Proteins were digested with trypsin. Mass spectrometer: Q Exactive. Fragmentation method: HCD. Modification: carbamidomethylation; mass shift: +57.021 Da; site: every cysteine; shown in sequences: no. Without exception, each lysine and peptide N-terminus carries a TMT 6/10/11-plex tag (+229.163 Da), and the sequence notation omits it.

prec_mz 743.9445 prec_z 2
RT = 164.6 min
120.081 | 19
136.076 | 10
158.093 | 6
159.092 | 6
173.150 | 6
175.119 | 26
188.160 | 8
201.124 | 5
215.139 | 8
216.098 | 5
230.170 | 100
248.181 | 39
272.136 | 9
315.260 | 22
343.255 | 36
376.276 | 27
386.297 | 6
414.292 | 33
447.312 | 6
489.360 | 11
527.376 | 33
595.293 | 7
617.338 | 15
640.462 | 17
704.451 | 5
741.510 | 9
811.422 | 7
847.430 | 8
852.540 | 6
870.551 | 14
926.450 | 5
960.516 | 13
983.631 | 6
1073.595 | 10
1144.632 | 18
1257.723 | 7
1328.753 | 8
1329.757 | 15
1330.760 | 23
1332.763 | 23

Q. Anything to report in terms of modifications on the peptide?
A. No.

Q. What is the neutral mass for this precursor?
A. 1485.874 Da. Working: subtract the proton mass 1.00728 from the m/z, then multiply by 2.

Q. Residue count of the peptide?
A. A total of 11 residues.

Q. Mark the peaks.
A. 175.12 y1 +R; 617.34 y5; 847.43 y7 +TE; 960.52 y8 +L; 1073.60 y9 +L; 1144.63 y10 +A; 343.26 b1 +L; 414.29 b2 +A; 527.38 b3 +L; 640.46 b4 +L; 741.51 b5 +T; 870.55 b6 +E; 983.63 b7 +L; 158.09 y1-NH3; 272.14 y2-NH3; 852.54 b6-H2O; 315.26 a1; 386.30 a2; 201.12 LS internal; 215.14 LT internal; 216.10 SQ internal; 230.17 whole tag

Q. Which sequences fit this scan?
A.
1) LALLTELSQNR	confident, 99%

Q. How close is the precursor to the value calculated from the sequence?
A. m/z calculated: 743.9432. Resulting error: +1.8 ppm.

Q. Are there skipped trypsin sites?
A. The peptide contains none.

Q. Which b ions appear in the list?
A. b1, b2, b3, b4, b5, b6 and b7.

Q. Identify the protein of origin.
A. Vacuolar protein sorting-associated protein 8 homolog (VPS8, Q8N3P4), residues 1380 to 1390.